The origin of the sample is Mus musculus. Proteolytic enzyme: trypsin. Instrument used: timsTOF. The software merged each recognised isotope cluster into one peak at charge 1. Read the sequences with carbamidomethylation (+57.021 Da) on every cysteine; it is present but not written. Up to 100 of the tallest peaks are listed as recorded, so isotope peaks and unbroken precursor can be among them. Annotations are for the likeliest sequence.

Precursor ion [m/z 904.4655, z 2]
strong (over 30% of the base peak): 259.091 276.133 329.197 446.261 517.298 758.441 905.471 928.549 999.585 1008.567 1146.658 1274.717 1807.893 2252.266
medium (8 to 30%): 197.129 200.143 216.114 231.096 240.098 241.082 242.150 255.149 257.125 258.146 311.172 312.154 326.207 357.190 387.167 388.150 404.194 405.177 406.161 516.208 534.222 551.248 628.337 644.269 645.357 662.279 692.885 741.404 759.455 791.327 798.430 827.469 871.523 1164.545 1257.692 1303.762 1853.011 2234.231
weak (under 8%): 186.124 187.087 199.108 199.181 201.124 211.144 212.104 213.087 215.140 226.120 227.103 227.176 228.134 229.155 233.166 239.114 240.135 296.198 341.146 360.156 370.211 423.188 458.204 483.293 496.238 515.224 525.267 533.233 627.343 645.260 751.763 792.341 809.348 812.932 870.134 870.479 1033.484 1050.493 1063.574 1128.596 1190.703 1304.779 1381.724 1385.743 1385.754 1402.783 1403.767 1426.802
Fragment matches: int(LL-28) (199.181); int(LL) (227.176); a2 (231.096); b2-18 (241.082); int(LQ) (242.150); int(QQ) (257.125); y2-18 (258.146); b2 (259.091); int(FQ) (276.133); int(LQAG) (370.211); int(EFQ-18) (387.167); b3-18 (388.150); int(FQQ) (404.194); int(EFQ) (405.177); b3 (406.161); y4 (446.261); b4-18 (516.208); y5 (517.298); int(EFQQ) (533.233); b4 (534.222); y6-18 (627.343); y6-17 (628.337); b5-18 (644.269); b5-17 (645.260); y6 (645.357); b5 (662.279); y13-18(2+) (692.885); y7 (758.441); b6-18 (791.327); b6 (809.348); y8 (871.523); y9 (928.549); y10 (999.585); b9 (1050.493); y11 (1146.658); y12-17 (1257.692); y12 (1274.717); y13-17 (1385.743); y13 (1402.783)
Rank 1: EEFQQFAGLLQAGIEK [99%]
Mods: none
Formula: C82H126N20O26
Calculated mass: 1806.9152 Da
Precursor mass error: +0.7 ppm
Intensity explained: 58%
Bond coverage: 11 of 15
Source protein: Quinone oxidoreductase (Cryz, P47199)
Taxon: Mus musculus
Observed mass: 1806.916 Da